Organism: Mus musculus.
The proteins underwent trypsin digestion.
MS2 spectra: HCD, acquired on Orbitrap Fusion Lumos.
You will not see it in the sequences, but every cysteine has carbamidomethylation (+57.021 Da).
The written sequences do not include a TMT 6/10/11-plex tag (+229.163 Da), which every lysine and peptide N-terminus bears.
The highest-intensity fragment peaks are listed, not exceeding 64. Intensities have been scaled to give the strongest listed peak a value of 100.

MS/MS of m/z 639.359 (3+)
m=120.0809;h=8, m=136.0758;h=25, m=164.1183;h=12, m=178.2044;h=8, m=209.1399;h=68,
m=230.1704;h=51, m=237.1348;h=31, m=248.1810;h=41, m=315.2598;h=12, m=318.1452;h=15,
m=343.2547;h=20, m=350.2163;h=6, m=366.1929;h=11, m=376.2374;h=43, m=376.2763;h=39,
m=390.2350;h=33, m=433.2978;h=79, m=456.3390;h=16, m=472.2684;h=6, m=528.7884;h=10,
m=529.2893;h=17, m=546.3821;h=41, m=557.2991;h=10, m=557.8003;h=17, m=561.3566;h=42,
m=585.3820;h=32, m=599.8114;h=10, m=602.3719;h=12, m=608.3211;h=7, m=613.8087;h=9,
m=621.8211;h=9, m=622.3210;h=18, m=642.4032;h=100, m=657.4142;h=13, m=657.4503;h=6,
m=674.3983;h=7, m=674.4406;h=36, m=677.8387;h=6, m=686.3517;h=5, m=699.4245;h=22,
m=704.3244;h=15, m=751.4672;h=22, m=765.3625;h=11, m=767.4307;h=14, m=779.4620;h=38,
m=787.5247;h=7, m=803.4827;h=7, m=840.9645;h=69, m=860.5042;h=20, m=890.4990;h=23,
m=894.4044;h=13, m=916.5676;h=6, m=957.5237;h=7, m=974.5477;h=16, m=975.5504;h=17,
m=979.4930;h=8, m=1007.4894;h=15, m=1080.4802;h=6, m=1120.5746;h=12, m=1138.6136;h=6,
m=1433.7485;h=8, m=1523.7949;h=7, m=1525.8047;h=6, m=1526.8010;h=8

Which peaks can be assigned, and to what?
{"376.2763": "y1+", "433.2978": "y2+", "546.3821": "y3+", "674.4406": "y4+", "803.4827": "y5+", "860.5042": "y6+", "974.5477": "y7+", "343.2547": "b1+", "456.3390": "b2+", "585.3820": "b3+", "642.4032": "b4+", "779.4620": "b5+", "390.2350": "b5++", "528.7884": "b7++", "557.2991": "b8++", "621.8211": "b9++", "657.4142": "y4-NH3+", "957.5237": "y7-NH3+", "315.2598": "a1+", "751.4672": "a5+", "136.0758": "imm Y", "230.1704": "cleaved tag", "975.5504": "y7+ isotope"}

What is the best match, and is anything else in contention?
1) IIEGHYNGEQLGK | very strong, 99%

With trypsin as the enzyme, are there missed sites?
No missed sites.

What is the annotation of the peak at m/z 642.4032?
The ion b4+ accounts for m/z 642.4032: the first 4 residues (IIEG), charge 1+.